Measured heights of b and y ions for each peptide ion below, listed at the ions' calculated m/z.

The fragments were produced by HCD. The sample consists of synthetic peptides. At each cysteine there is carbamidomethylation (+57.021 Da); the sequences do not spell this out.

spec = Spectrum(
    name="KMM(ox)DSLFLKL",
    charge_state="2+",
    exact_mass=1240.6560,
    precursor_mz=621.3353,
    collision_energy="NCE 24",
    x=[132.102, 260.143, 260.197, 373.281, 407.178, 435.198, 491.740, 520.349, 522.205, 555.788, 557.288, 633.433, 720.465, 722.321, 835.492, 869.390, 982.474, 1110.569, 1113.568],
    rel=[25, 14, 322, 74, 9, 22, 10, 32, 91, 89, 36, 13, 84, 98, 26, 341, 1000, 32, 151],
    label=["y1", "b2", "y2", "y3", "b3", "b7²⁺", "b8²⁺", "y4", "b4", "b9²⁺", "y9²⁺", "y5", "y6", "b6", "y7", "b7", "b8", "b9", "y9"]
)

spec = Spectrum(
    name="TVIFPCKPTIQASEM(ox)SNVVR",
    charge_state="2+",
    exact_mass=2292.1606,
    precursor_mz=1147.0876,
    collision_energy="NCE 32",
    x=[175.119, 201.123, 314.207, 461.276, 487.299, 574.331, 721.366, 788.412, 868.427, 916.953, 937.441, 990.487, 1008.478, 1047.030, 1136.536, 1249.620, 1447.721, 1575.816, 1735.847, 1832.899],
    rel=[136, 822, 1000, 105, 46, 50, 62, 140, 41, 676, 134, 341, 132, 81, 198, 62, 831, 49, 38, 242],
    label=["y1", "b2", "b3", "b4", "y4", "y5", "y6", "y14²⁺", "y15²⁺", "y16²⁺", "y8", "y17²⁺", "y9", "y18²⁺", "y10", "y11", "y13", "y14", "y15", "y16"]
)

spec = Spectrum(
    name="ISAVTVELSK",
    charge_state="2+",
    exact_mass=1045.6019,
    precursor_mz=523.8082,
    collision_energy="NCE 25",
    x=[147.113, 201.123, 234.145, 272.160, 347.229, 371.229, 423.750, 467.266, 472.277, 575.340, 676.388, 775.456, 846.493, 933.525],
    rel=[176, 839, 83, 211, 47, 143, 80, 43, 54, 142, 921, 478, 1000, 861],
    label=["y1", "b2", "y2", "b3", "y3", "b4", "y8²⁺", "y9²⁺", "b5", "y5", "y6", "y7", "y8", "y9"]
)

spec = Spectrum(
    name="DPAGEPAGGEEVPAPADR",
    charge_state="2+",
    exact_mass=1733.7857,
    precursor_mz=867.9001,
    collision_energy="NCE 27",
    x=[175.119, 213.087, 284.124, 290.146, 341.146, 361.183, 458.236, 470.188, 529.273, 567.241, 626.326, 633.310, 638.278, 695.299, 697.831, 725.394, 726.342, 752.321, 761.860, 810.387, 854.437, 881.364, 983.479, 1010.406, 1040.501, 1097.522, 1109.475, 1168.559, 1265.612, 1277.564, 1394.655, 1445.654, 1451.676, 1522.713],
    rel=[37, 76, 143, 19, 147, 9, 172, 667, 23, 20, 596, 551, 72, 37, 31, 95, 39, 26, 21, 60, 57, 36, 35, 51, 86, 163, 211, 50, 1000, 56, 45, 12, 92, 33],
    label=["y1", "b2", "b3", "y2", "b4", "y3", "y4", "b5", "y5", "b6", "y6", "y13²⁺", "b7", "b8", "y14²⁺", "y7", "y15²⁺", "b9", "y16²⁺", "y17²⁺", "y8", "b10", "y9", "b11", "y10", "y11", "b12", "y12", "y13", "b14", "y14", "b16", "y15", "y16"]
)

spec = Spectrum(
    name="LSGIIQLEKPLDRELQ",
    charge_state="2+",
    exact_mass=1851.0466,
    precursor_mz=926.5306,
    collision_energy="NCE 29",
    x=[147.076, 201.123, 258.145, 260.160, 371.229, 484.313, 499.785, 545.304, 612.372, 620.848, 654.382, 660.331, 684.878, 725.456, 732.433, 741.420, 773.415, 796.954, 797.962, 826.473, 853.496, 854.498, 869.989, 870.468, 982.593, 998.563, 1079.646, 1127.605, 1192.730, 1240.690, 1307.757, 1368.748, 1463.858, 1481.832, 1592.901, 1705.985],
    rel=[60, 25, 216, 22, 431, 126, 9, 253, 194, 20, 12, 54, 161, 113, 28, 361, 20, 118, 36, 208, 284, 103, 136, 1000, 56, 420, 12, 434, 14, 349, 86, 340, 15, 190, 9, 12],
    label=["y1", "b2", "b3", "y2", "b4", "b5", "y8²⁺", "y4", "b6", "y10²⁺", "b12²⁺", "y5", "y11²⁺", "b7", "b13²⁺", "y12²⁺", "y6", "b14²⁺", "y13²⁺", "y14²⁺", "b15²⁺", "b8", "y15²⁺", "y7", "b9", "y8", "b10", "y9", "b11", "y10", "b12", "y11", "b13", "y12", "b14", "b15"]
)

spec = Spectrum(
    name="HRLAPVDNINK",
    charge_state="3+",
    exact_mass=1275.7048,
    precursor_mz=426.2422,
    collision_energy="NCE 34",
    x=[147.113, 147.587, 204.129, 239.648, 261.156, 288.174, 294.167, 337.708, 374.240, 395.222, 400.219, 407.251, 452.243, 478.288, 488.283, 575.341, 603.310, 674.410, 702.378, 789.437, 799.431, 903.480],
    rel=[215, 77, 84, 301, 280, 563, 161, 90, 63, 386, 41, 84, 242, 1000, 95, 21, 257, 74, 117, 317, 49, 290],
    label=["y1", "b2²⁺", "b3²⁺", "b4²⁺", "y2", "b5²⁺", "b2", "b6²⁺", "y3", "b7²⁺", "y7²⁺", "b3", "b8²⁺", "b4", "y4", "b5", "y5", "b6", "y6", "b7", "y7", "b8"]
)

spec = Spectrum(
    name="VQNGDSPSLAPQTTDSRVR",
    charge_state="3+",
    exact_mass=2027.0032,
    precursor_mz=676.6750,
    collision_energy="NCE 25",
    x=[228.134, 530.281, 565.799, 714.384, 757.900, 815.413, 843.924, 900.945],
    rel=[297, 64, 62, 333, 235, 90, 264, 1000],
    label=["b2", "y9²⁺", "y10²⁺", "y13²⁺", "y14²⁺", "y15²⁺", "y16²⁺", "y17²⁺"]
)